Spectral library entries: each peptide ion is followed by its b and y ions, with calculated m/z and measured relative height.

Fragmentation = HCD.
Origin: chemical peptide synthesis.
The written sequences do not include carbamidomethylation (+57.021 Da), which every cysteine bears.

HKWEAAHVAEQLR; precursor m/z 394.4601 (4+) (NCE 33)
175.119,0.270 (y1)
226.624,0.040 (b3++)
266.161,0.120 (b2)
287.477,0.120 (b7+++)
288.203,0.190 (y2)
291.145,0.020 (b4++)
326.664,0.030 (b5++)
344.179,0.010 (b9+++)
362.182,0.050 (b6++)
416.262,0.250 (y3)
426.738,0.060 (y7++)
430.712,1.000 (b7++)
452.240,0.020 (b3)
462.257,0.020 (y8++)
480.246,0.110 (b8++)
497.775,0.020 (y9++)
515.765,0.050 (b9++)
545.304,0.450 (y4)
616.341,0.690 (y5)
652.320,0.030 (b5)
715.410,0.150 (y6)
723.357,0.190 (b6)
852.469,0.020 (y7)
860.416,0.020 (b7)

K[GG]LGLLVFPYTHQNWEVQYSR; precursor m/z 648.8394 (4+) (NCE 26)
262.151,0.020 (y2)
326.674,0.020 (y5++)
356.229,0.020 (b2)
369.747,0.020 (b6++)
413.251,0.010 (b3)
425.214,0.070 (y3)
443.281,0.020 (b7++)
526.335,0.060 (b4)
553.273,0.120 (y4)
569.934,0.160 (y13+++)
618.957,0.080 (y14+++)
639.419,0.270 (b5)
652.341,0.140 (y5)
673.815,0.030 (y10++)
724.339,0.070 (y11++)
738.487,0.510 (b6)
781.384,0.080 (y6)
805.871,0.070 (y12++)
813.444,0.030 (b13++)
854.397,1.000 (y13++)
885.556,0.110 (b7)
906.483,0.030 (b14++)
927.932,0.210 (y14++)
967.463,0.020 (y7)
971.005,0.030 (b15++)
977.466,0.040 (y15++)
1081.506,0.020 (y8)
1209.565,0.030 (y9)
1346.624,0.010 (y10)

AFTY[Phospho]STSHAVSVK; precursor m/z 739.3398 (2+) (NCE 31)
147.113,0.270 (y1)
219.113,0.270 (b2)
246.181,0.120 (y2)
320.160,0.130 (b3)
333.213,0.430 (y3)
432.282,0.120 (y4)
458.248,0.010 (y9++)
488.184,0.040 (b8++)
503.319,0.170 (y5)
523.703,0.050 (b9++)
573.237,0.010 (b10++)
579.763,0.130 (y10++)
616.753,0.020 (b11++)
630.287,1.000 (y11++)
640.378,0.130 (y6)
703.821,0.280 (y12++)
727.410,0.150 (y7)
828.457,0.200 (y8)
915.489,0.390 (y9)
975.361,0.060 (b8)
1046.398,0.130 (b9)
1145.466,0.190 (b10)
1158.519,0.260 (y10)
1232.498,0.020 (b11)
1259.567,0.290 (y11)

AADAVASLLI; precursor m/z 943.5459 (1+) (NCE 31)
143.081,0.060 (b2)
245.186,0.120 (y2)
258.108,0.480 (b3)
329.146,1.000 (b4)
428.214,0.810 (b5)
499.251,0.320 (b6)
586.283,0.390 (b7)
699.367,0.260 (b8)
812.451,0.110 (b9)

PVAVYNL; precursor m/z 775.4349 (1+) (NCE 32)
197.128,0.280 (b2)
246.145,0.080 (y2)
268.166,1.000 (b3)
367.234,0.390 (b4)
409.208,0.060 (y3)
530.297,0.090 (b5)
644.340,0.020 (b6)

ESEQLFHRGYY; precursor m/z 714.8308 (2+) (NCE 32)
182.081,0.090 (y1)
217.082,0.110 (b2)
345.145,0.250 (y2)
346.124,0.080 (b3)
421.701,0.040 (y6++)
474.183,0.110 (b4)
478.243,0.060 (y7++)
514.251,0.040 (b8++)
542.762,0.110 (b9++)
558.267,0.380 (y4)
587.267,0.080 (b5)
606.793,0.090 (y9++)
624.294,0.160 (b10++)
650.309,0.110 (y10++)
695.326,0.820 (y5)
734.336,0.040 (b6)
842.394,1.000 (y6)
955.478,0.670 (y7)
1083.537,0.200 (y8)
1212.580,0.070 (y9)

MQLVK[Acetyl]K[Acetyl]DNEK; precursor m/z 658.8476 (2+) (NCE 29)
147.113,0.050 (y1)
260.106,1.000 (b2)
276.155,0.020 (y2)
373.190,0.450 (b3)
390.198,0.100 (y3)
423.222,0.070 (y6++)
472.259,0.070 (b4)
472.756,0.070 (y7++)
505.225,0.180 (y4)
529.298,0.110 (y8++)
593.327,0.040 (y9++)
642.364,0.040 (b5)
675.331,0.360 (y5)
812.470,0.010 (b6)
845.436,0.770 (y6)
927.497,0.020 (b7)
944.505,0.600 (y7)
1057.589,0.860 (y8)
1185.647,0.050 (y9)

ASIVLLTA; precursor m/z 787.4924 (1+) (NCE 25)
272.160,0.060 (b3)
371.229,0.440 (b4)
417.271,0.110 (y4)
484.313,0.870 (b5)
516.339,0.080 (y5)
597.397,1.000 (b6)
698.445,0.620 (b7)

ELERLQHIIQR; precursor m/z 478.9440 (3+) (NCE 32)
175.119,0.260 (y1)
243.134,0.050 (b2)
303.178,0.170 (y2)
333.706,0.200 (y5++)
416.262,1.000 (y3)
453.743,0.180 (b7++)
528.278,0.060 (b4)
529.346,0.730 (y4)
532.328,0.110 (y8++)
566.827,0.020 (b9++)
596.849,0.540 (y9++)
630.857,0.010 (b10++)
641.362,0.070 (b5)
653.391,0.250 (y10++)
666.405,0.270 (y5)
769.420,0.440 (b6)
794.463,0.020 (y6)
906.479,0.140 (b7)

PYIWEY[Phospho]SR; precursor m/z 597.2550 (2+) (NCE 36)
175.119,0.130 (y1)
261.123,0.770 (b2)
262.151,0.030 (y2)
374.207,0.090 (b3)
505.181,0.190 (y3)
634.223,0.270 (y4)
820.303,1.000 (y5)
933.387,0.660 (y6)
1096.450,0.270 (y7)

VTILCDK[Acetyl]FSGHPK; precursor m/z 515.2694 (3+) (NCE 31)
147.113,0.040 (y1)
201.123,0.310 (b2)
244.166,0.660 (y2)
314.207,0.060 (b3)
336.677,0.020 (y6++)
381.224,0.060 (y3)
421.730,0.050 (y7++)
427.292,0.020 (b4)
438.246,0.180 (y4)
479.243,0.020 (y8++)
525.278,0.520 (y5)
559.258,0.820 (y9++)
615.800,1.000 (y10++)
672.346,0.980 (y6)
722.866,0.240 (y12++)
842.452,0.260 (y7)
957.479,0.510 (y8)
1117.510,0.680 (y9)
1230.594,0.290 (y10)

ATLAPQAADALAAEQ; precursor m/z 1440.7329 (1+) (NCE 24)
357.213,0.020 (b4)
418.193,0.020 (y4)
531.277,0.020 (y5)
582.325,0.040 (b6)
602.314,0.030 (y6)
653.362,0.110 (b7)
717.341,0.040 (y7)
724.399,0.190 (b8)
788.378,0.090 (y8)
839.426,0.220 (b9)
859.416,0.080 (y9)
910.463,0.400 (b10)
1023.547,0.650 (b11)
1084.527,1.000 (y11)
1094.584,0.620 (b12)
1155.564,0.170 (y12)
1165.621,0.470 (b13)
1268.648,0.040 (y13)
1294.664,0.470 (b14)

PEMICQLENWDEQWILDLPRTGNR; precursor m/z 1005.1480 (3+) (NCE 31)
175.119,0.090 (y1)
227.103,1.000 (b2)
346.183,0.040 (y3)
350.696,0.060 (y6++)
358.143,0.860 (b3)
407.238,0.390 (y7++)
447.231,0.060 (y4)
464.752,0.040 (y8++)
471.227,0.210 (b4)
521.294,0.100 (y9++)
577.836,0.060 (y10++)
631.258,0.060 (b5)
670.875,0.070 (y11++)
700.385,0.060 (y6)
734.905,0.100 (y12++)
759.316,0.070 (b6)
799.426,0.320 (y13++)
813.469,0.590 (y7)
856.939,0.150 (y14++)
872.400,0.050 (b7)
928.496,0.030 (y8)
949.979,0.210 (y15++)
1001.443,0.030 (b8)
1007.000,0.350 (y16++)
1071.522,0.410 (y17++)
1128.064,0.410 (y18++)
1192.093,0.180 (y19++)
1272.108,0.670 (y20++)
1328.651,0.230 (y21++)
1458.692,0.060 (y23++)
1597.844,0.040 (y13)

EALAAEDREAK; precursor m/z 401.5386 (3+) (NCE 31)
147.113,0.260 (y1)
174.100,0.010 (y3++)
201.087,0.150 (b2)
218.150,0.330 (y2)
252.150,0.030 (y4++)
309.664,0.080 (y5++)
374.185,0.200 (y6++)
409.704,0.790 (y7++)
445.222,1.000 (y8++)
501.764,0.110 (y9++)
503.294,0.150 (y4)
618.321,0.290 (y5)
747.363,0.440 (y6)
818.400,0.350 (y7)
856.416,0.010 (b8)
889.437,0.200 (y8)